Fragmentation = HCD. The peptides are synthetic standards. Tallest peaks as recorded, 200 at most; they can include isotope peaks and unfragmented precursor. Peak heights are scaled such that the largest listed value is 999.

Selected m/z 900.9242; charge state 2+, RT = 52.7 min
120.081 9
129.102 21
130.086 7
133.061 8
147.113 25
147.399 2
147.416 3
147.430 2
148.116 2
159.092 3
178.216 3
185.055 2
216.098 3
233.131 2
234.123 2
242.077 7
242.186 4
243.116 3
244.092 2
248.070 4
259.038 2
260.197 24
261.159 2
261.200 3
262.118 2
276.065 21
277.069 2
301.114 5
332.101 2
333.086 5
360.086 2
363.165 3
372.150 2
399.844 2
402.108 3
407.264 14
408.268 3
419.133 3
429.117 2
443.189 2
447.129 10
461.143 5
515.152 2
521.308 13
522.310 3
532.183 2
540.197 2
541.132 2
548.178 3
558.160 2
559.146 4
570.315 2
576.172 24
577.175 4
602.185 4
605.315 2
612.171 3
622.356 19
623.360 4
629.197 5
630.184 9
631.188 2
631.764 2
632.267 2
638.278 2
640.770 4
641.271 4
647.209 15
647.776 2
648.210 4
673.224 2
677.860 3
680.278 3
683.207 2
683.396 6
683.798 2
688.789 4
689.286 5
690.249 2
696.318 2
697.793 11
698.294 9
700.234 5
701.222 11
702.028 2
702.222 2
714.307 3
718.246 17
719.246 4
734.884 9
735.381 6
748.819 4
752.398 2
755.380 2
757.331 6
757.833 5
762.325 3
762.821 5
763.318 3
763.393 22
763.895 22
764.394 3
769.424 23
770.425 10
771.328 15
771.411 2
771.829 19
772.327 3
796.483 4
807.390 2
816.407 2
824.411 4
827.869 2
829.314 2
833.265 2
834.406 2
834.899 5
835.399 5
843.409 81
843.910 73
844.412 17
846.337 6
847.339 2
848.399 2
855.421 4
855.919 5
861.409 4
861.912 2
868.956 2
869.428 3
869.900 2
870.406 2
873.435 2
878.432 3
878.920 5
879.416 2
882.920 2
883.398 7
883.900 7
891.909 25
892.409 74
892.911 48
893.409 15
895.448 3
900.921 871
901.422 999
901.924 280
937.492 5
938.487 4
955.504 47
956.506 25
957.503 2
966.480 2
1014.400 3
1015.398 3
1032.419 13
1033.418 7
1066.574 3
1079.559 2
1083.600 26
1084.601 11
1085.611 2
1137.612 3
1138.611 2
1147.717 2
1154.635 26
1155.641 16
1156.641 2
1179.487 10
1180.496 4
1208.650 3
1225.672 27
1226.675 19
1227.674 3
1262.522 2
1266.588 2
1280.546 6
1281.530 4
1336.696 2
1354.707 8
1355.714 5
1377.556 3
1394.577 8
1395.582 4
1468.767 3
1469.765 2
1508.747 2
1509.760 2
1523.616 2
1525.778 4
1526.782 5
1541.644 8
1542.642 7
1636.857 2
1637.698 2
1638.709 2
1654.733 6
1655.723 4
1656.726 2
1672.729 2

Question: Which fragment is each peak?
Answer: 120.081 immonium F, 129.102 y1-H2O, 130.086 y1-NH3, 147.113 y1, 159.092 immonium W, 216.098 int(TN), 234.123 int(NF-CO), 242.186 y2-H2O, 244.092 int(NE), 248.070 a2, 260.197 y2, 261.159 int(FL), 261.200 y2 isotope, 262.118 int(NF), 276.065 b2, 277.069 b2 isotope, 301.114 int(GNE), 332.101 int(C[Carbamidomethyl]GN), 333.086 b3, 363.165 int(FTN), 372.150 int(GNEA), 407.264 y3, 408.268 y3 isotope, 419.133 a4, 429.117 b4-H2O, 447.129 b4, 461.143 int(C[Carbamidomethyl]GNE), 521.308 y4, 522.310 y4 isotope, 548.178 a5, 558.160 b5-H2O, 559.146 b5-NH3, 576.172 b5, 577.175 b5 isotope, 622.356 y5, 623.360 y5 isotope, 629.197 b6-H2O, 630.184 b6-NH3, 631.188 b6-NH3 isotope, 631.764 b11-H2O++, 632.267 b11-H2O++ isotope, 640.770 b11++, 641.271 b11++ isotope, 647.209 b6, 648.210 b6 isotope, 677.860 y11++, 688.789 b12-H2O++, 689.286 b12-NH3++, 690.249 a7, 697.793 b12++, 698.294 b12++ isotope, 700.234 b7-H2O, 701.222 b7-NH3, 702.222 b7-NH3 isotope, 718.246 b7, 719.246 b7 isotope, 734.884 y12++, 735.381 y12++ isotope, 752.398 y6-NH3, 762.325 b13-H2O++, 762.821 b13-NH3++, 763.318 b13-NH3++ isotope, 763.393 y13++, 763.895 y13++ isotope, 764.394 y13++ 2nd isotope, 769.424 y6, 770.425 y6 isotope, 771.328 b13++, 771.829 b13++ isotope, 772.327 b13++ 2nd isotope, 827.869 b14++, 829.314 b8-NH3, 834.406 y14-H2O++, 834.899 y14-NH3++, 835.399 y14-NH3++ isotope, 843.409 y14++, 843.910 y14++ isotope, 844.412 y14++ 2nd isotope, 846.337 b8, 847.339 b8 isotope, 891.909 precursor-H2O++, 892.409 precursor-NH3++, 892.911 precursor-NH3++ isotope, 893.409 precursor-NH3++ 2nd isotope, 900.921 precursor++, 901.422 precursor++ isotope, 901.924 precursor++ 2nd isotope, 937.492 y7-H2O, 938.487 y7-H2O isotope, 955.504 y7, 956.506 y7 isotope, 957.503 y7 2nd isotope, 1014.400 b9-H2O, 1015.398 b9-H2O isotope, 1032.419 b9, 1033.418 b9 isotope, 1066.574 y8-NH3, 1083.600 y8, 1084.601 y8 isotope, 1085.611 y8 2nd isotope, 1137.612 y9-NH3, 1138.611 y9-NH3 isotope, 1154.635 y9, 1155.641 y9 isotope, 1156.641 y9 2nd isotope, 1179.487 b10, 1180.496 b10 isotope, 1208.650 y10-NH3, 1225.672 y10, 1226.675 y10 isotope, 1227.674 y10 2nd isotope, 1262.522 b11-H2O, 1280.546 b11, 1336.696 y11-H2O, 1354.707 y11, 1355.714 y11 isotope, 1377.556 b12-NH3, 1394.577 b12, 1395.582 b12 isotope, 1468.767 y12, 1469.765 y12 isotope, 1508.747 y13-NH3, 1509.760 y13-NH3 isotope, 1525.778 y13, 1526.782 y13 isotope, 1541.644 b13, 1542.642 b13 isotope, 1637.698 b14-NH3, 1638.709 b14-NH3 isotope, 1654.733 b14, 1655.723 b14 isotope, 1656.726 b14 2nd isotope

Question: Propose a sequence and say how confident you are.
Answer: DC[Carbamidomethyl]GNEAAKWFTNFLK 99%

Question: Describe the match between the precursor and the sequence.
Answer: Calc. m/z 900.9223, error +2.1 ppm.